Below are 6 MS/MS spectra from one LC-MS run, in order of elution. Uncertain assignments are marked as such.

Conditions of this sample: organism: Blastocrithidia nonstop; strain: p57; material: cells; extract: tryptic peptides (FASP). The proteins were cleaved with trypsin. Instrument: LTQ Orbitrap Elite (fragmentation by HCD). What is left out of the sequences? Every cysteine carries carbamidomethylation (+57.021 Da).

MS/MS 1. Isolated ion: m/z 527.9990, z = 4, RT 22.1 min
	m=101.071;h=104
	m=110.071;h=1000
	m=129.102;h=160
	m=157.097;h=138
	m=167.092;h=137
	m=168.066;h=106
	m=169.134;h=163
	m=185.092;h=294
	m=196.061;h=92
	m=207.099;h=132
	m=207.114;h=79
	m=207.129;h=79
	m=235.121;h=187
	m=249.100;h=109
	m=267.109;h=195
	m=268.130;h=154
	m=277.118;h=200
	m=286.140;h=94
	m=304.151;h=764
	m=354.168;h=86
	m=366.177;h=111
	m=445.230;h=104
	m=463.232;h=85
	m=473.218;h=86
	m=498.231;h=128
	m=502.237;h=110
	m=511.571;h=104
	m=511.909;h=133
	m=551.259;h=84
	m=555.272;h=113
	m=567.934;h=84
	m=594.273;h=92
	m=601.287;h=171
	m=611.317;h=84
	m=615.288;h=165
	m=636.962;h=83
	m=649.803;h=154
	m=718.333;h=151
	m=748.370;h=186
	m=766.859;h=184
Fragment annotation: 207.099 -> y2 +ST, 304.151 -> y3 +P, 498.231 -> y5 +GH, 611.317 -> y6 +I, 748.370 -> y7 +H, 649.803 -> y13(2+), 718.333 -> y14(2+) +H, 766.859 -> y15(2+) +P, 511.571 -> y15(3+), 286.140 -> y3-H2O, 157.097 -> internal-PS-CO, 185.092 -> internal-PS, 235.121 -> internal-HP, 249.100 -> internal-EH-H2O, 267.109 -> internal-EH, 366.177 -> internal-VEH, 445.230 -> internal-HIGH, 463.232 -> internal-PVEH, 101.071 -> imm Q, 110.071 -> imm H, 511.909 -> y15(3+) iso1
Possible identities:
* NPVEHPHGGGNHQHIGHPST (prob. 90%)
Calculated monoisotopic mass: 2107.9685 Da | Bond coverage: 8 of 19

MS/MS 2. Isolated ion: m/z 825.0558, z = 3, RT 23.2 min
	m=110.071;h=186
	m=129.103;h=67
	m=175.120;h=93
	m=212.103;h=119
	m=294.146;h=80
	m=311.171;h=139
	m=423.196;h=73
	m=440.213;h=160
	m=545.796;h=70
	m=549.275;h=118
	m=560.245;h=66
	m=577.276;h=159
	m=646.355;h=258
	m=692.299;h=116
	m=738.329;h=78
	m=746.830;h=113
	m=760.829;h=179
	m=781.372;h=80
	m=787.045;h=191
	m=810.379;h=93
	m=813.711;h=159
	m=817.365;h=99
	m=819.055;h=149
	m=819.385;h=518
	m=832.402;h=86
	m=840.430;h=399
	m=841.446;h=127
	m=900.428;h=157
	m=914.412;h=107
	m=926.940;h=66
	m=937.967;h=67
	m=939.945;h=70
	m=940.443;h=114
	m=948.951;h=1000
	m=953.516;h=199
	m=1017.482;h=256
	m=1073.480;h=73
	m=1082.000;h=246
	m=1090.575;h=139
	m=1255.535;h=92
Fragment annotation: no assignments
Possible identities: no peptide assigned

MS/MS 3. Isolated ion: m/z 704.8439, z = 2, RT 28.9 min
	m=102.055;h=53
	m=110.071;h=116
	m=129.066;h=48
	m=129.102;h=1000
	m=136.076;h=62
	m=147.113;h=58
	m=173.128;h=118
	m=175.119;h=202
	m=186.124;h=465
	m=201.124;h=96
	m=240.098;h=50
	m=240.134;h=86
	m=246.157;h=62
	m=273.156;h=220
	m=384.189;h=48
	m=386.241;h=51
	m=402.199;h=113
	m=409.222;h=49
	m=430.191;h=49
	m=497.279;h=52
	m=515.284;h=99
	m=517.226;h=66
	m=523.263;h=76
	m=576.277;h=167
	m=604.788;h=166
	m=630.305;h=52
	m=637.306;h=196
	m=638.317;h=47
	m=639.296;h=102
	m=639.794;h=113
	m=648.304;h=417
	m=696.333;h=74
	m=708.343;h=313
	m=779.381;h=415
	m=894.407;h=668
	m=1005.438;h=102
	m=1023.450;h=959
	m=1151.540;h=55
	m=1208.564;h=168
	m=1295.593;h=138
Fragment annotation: 175.119 -> y1 +R, 246.157 -> y2 +A, 409.222 -> y3 +Y, 523.263 -> y4 +N, 637.306 -> y5 +N, 708.343 -> y6 +A, 779.381 -> y7 +A, 894.407 -> y8 +D, 1023.450 -> y9 +E, 1151.540 -> y10 +K, 576.277 -> y10(2+), 1208.564 -> y11 +G, 604.788 -> y11(2+), 1295.593 -> y12 +S, 648.304 -> y12(2+), 201.124 -> b2 +IS, 386.241 -> b4 +GK, 515.284 -> b5 +E, 630.305 -> b6 +D, 1005.438 -> y9-H2O, 639.296 -> y12-H2O(2+), 639.794 -> y12-NH3(2+), 240.134 -> b3-H2O, 173.128 -> a2, 696.333 -> p-NH3(2+), 186.124 -> internal-GK, 273.156 -> internal-SGK, 402.199 -> internal-SGKE, 430.191 -> internal-GKED, 102.055 -> imm E, 136.076 -> imm Y
Possible identities:
* ISGKEDAANNYAR (prob. 99%)
Calculated monoisotopic mass: 1407.6743 Da | Bond coverage: 12 of 12

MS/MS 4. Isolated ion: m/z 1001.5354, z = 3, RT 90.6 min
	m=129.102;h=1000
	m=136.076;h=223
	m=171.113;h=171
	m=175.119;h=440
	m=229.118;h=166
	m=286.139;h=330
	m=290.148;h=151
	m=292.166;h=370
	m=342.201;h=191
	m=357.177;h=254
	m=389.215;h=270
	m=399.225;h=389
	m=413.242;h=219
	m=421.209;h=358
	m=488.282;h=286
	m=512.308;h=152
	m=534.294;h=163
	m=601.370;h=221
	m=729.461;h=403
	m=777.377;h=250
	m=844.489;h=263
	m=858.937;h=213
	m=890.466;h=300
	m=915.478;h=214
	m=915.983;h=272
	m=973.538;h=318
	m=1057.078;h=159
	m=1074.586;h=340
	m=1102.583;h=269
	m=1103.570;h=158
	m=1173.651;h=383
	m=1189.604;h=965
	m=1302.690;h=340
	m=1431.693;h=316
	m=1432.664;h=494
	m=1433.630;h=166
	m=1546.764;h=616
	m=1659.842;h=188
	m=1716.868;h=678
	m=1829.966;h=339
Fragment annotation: 175.119 -> y1 +R, 290.148 -> y2 +D, 389.215 -> y3 +V, 488.282 -> y4 +V, 729.461 -> y6 +K(me)V, 844.489 -> y7 +D, 973.538 -> y8 +E, 1102.583 -> y9 +E, 1189.604 -> y10 +S, 1302.690 -> y11 +L, 1546.764 -> y13 +DE, 1659.842 -> y14 +I, 1716.868 -> y15 +G, 858.937 -> y15(2+), 1829.966 -> y16 +L, 915.478 -> y16(2+), 1057.078 -> y19(2+) +IAV, 292.166 -> b2 +YK, 421.209 -> b3 +E, 534.294 -> b4 +L, 777.377 -> b6 +QD, 890.466 -> b7 +I, 1074.586 -> b9 +IA, 1173.651 -> b10 +V, 171.113 -> internal-AV, 229.118 -> internal-DI, 286.139 -> internal-GID, 342.201 -> internal-DII, 357.177 -> internal-LQD, 399.225 -> internal-LGID, 413.242 -> internal-DIIA, 136.076 -> imm Y, 915.983 -> y16(2+) iso1
Possible identities:
* YKELQDIIAVLGIDELSEEDK(me)VVVDR (prob. 60%)
* something unlisted (prob. 40%)

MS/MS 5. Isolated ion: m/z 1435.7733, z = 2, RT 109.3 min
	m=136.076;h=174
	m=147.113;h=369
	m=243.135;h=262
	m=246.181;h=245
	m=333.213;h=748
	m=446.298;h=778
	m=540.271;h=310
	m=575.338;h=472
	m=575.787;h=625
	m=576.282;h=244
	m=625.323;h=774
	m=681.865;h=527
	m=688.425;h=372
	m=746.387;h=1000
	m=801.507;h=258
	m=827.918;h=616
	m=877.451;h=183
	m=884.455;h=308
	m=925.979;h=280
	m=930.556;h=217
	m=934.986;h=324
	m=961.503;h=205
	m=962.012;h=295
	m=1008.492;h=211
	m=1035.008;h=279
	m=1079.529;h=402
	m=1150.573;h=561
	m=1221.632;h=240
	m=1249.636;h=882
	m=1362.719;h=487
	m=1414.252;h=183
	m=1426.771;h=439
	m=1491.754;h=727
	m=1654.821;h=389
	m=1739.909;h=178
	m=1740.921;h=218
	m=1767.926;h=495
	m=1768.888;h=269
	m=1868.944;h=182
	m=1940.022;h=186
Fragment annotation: 147.113 -> y1 +K, 246.181 -> y2 +V, 333.213 -> y3 +S, 446.298 -> y4 +L, 575.338 -> y5 +E, 688.425 -> y6 +L, 801.507 -> y7 +L, 930.556 -> y8 +E, 136.076 -> imm Y
Possible identities:
* RIGASGAVYMAAVLEYLTAELLELSVK via the M+3 peak (prob. 85%)
* something unlisted (prob. 15%)
Calculated monoisotopic mass: 2866.5514 Da | Bond coverage: 8 of 26

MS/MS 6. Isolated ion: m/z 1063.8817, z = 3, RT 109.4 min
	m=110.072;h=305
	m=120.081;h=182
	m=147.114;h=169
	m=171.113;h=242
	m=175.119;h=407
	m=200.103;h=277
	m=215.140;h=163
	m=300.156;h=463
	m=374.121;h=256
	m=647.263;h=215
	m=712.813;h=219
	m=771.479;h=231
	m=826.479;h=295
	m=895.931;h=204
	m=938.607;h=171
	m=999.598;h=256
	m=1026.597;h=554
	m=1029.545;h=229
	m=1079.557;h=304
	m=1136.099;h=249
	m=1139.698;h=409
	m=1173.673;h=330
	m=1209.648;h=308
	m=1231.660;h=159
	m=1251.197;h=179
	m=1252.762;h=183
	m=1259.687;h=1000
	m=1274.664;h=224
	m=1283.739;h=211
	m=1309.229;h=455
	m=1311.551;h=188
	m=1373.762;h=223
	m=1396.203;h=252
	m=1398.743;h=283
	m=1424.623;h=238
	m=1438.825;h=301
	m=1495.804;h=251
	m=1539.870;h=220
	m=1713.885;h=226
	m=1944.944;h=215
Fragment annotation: 175.119 -> y1 +R, 826.479 -> y7, 1026.597 -> y9 +SL, 1139.698 -> y10 +L, 1252.762 -> y11 +I, 1438.825 -> y13 +GE, 1539.870 -> y14 +T, 1259.687 -> y24(2+), 1309.229 -> y25(2+) +V, 1373.762 -> y26(2+) +E, 1495.804 -> y28(2+) +DE, 200.103 -> b2 +AQ, 1311.551 -> b13, 1424.623 -> b14 +I, 1251.197 -> y24-NH3(2+), 215.140 -> internal-LT, 300.156 -> internal-GEI, 374.121 -> internal-DEE
Possible identities:
* AQDEEVGDGTTSVIILTGEILSLAQPLLER + a sodium ion in place of a proton (+21.982 Da) (site open) (prob. 40%)
* something unlisted (prob. 60%)